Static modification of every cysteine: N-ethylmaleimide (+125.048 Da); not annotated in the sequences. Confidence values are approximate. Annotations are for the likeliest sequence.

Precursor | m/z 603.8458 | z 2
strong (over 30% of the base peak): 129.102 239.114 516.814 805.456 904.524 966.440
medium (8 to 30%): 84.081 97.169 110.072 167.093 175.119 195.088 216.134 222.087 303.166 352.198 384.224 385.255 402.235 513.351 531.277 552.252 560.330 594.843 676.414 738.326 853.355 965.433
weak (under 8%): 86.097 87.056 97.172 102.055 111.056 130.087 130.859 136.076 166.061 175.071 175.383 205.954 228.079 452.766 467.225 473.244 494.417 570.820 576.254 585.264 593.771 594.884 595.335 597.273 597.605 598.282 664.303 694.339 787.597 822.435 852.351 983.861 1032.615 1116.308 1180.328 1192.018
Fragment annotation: {"84.081": "imm K-NH3", "86.097": "imm L/I", "102.055": "imm E", "136.076": "imm Y", "175.071": "b2", "175.119": "y1", "216.134": "int SK", "303.166": "b3", "384.224": "b4-H2O", "385.255": "y3", "402.235": "b4", "452.766": "y7^2", "513.351": "y4", "516.814": "y8^2", "531.277": "b5", "560.330": "y9^2", "594.843": "precursor-H2O^2", "595.335": "precursor-NH3^2", "676.414": "y5", "694.339": "b6", "805.456": "y6", "822.435": "b7", "904.524": "y7", "1032.615": "y8"}
Best hit: SSKVEYKPIR [99%]
Modified residues: none
Elemental formula: C54H91N15O16
Bonds covered: 8 of 9
From protein: Pyruvate carboxylase (Pcb, Q0E9E2)
Position in protein: 31-40
Neutral mass: 1205.677 Da
Cleavage: one end was not made by the enzyme
Residues whose order the peaks leave open: P8-I9

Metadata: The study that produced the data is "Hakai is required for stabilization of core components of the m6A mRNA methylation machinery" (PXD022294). Sample organism: Drosophila melanogaster. Experimental condition: strain: S2R+; material: cells; genotype: control knockdown (lacZ dsRNA). Peptides were produced with trypsin as the protease. Spectra from Q Exactive Plus, fragmentation method HCD.